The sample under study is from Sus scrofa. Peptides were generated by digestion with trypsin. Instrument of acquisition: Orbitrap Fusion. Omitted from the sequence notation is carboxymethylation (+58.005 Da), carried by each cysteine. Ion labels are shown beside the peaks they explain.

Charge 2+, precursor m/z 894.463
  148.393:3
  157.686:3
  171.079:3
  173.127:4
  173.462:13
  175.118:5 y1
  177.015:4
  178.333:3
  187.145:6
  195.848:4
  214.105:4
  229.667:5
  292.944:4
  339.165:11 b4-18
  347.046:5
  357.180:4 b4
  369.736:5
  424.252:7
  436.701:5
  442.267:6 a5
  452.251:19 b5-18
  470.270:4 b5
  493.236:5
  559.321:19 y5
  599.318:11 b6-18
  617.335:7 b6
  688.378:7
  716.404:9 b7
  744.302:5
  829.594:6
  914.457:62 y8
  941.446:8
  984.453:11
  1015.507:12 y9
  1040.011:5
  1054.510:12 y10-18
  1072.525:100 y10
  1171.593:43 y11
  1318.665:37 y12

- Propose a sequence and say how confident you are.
  #1 ELGGLFVGTPEEPSLSR [99%]